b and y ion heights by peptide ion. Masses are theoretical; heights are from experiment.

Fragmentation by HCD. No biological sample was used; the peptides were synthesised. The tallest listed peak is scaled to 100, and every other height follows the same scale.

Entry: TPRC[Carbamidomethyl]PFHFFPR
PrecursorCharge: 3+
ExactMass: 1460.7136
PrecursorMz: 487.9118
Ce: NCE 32
mz: [175.119,199.108,258.123,272.172,306.650,352.187,355.209,380.184,419.240,425.722,448.713,474.248,515.240,522.248,554.263,566.309,595.782,612.292,632.314,680.840,703.367,759.361,850.436,896.420,947.489,1107.519]
y: [11,1,8,14,3,28,3,2,32,2,16,2,19,7,3,100,3,1,5,9,33,33,3,2,1,1]
label: ["y1","b2","b4 2+","y2","b5 2+","y5 2+","b3","b6 2+","y3","y6 2+","b7 2+","y7 2+","b4","b8 2+","y8 2+","y4","b9 2+","b5","y9 2+","y10 2+","y5","b6","y6","b7","y7","y8"]

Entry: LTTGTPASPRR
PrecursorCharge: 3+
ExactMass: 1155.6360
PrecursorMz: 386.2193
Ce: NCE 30
mz: [175.119,215.139,258.156,342.201,392.725,421.236,428.273,471.759,515.305,522.283,586.342,683.395,841.464]
y: [20,14,1,59,11,31,3,100,4,52,4,19,3]
label: ["y1","b2","y4 2+","y6 2+","y7 2+","y8 2+","y3","y9 2+","y4","y10 2+","y5","y6","y8"]

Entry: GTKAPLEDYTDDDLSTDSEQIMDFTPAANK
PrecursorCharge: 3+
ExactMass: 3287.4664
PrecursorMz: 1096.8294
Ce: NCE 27
mz: [147.113,261.156,332.193,358.208,500.283,601.330,748.399,812.415,863.426,919.402,994.466,1027.440,1076.526,1107.550,1235.609,1364.651,1421.607,1534.691,1566.710]
y: [5,22,21,21,100,31,27,10,32,8,81,11,15,39,18,10,12,10,11]
label: ["y1","y2","y3","b4","y5","y6","y7","b8","y8","b17 2+","y9","b19 2+","b10","y10","y11","y12","b13","b14","y14"]

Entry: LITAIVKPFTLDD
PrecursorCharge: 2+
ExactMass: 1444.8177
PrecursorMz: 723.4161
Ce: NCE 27
mz: [134.045,227.175,249.072,328.223,362.156,399.260,463.203,512.344,524.290,542.842,610.332,611.413,656.897,666.874,707.325,739.508,835.420,934.488,983.629,1047.572,1084.677,1118.609,1197.760,1219.657,1312.787,1332.741]
y: [6,100,56,38,12,68,6,29,6,1,2,14,1,1,56,2,46,80,5,45,13,30,9,79,1,2]
label: ["y1","b2","y2","b3","y3","b4","y4","b5","y9 2+","b10 2+","y11 2+","b6","b12 2+","y12 2+","y6","b7","y7","y8","b9","y9","b10","y10","b11","y11","b12","y12"]

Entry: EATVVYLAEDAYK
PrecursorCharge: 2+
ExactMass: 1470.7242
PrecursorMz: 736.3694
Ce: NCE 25
mz: [147.113,201.087,302.135,310.176,381.213,401.203,486.737,496.240,500.271,536.271,585.806,625.283,636.330,663.335,696.320,776.419,809.404,847.456,972.467,976.499,1071.536,1162.563,1170.604,1271.652]
y: [3,8,15,4,3,16,1,5,10,2,1,11,1,4,32,2,33,1,100,1,73,1,16,10]
label: ["y1","b2","b3","y2","y3","b4","y8 2+","y4","b5","y9 2+","y10 2+","y5","y11 2+","b6","y6","b7","y7","b8","y8","b9","y9","b11","y10","y11"]

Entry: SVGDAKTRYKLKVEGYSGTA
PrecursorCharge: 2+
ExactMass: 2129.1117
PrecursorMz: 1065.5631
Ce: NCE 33
mz: [187.108,335.156,359.156,430.193,674.391,684.284,723.925,788.446,815.437,816.957,886.489,898.489,911.447,942.005,970.515,972.513,1021.039,1024.531,1106.595,1219.679,1347.774,1446.843,1575.885]
y: [18,8,8,13,17,18,28,36,17,25,56,100,27,72,44,22,57,16,44,32,51,31,16]
label: ["b2","y4","b4","b5","b12 2+","y7","b13 2+","b14 2+","b8","b15 2+","y16 2+","b16 2+","y9","b17 2+","b18 2+","y18 2+","b19 2+","y10","b10","b11","b12","b13","b14"]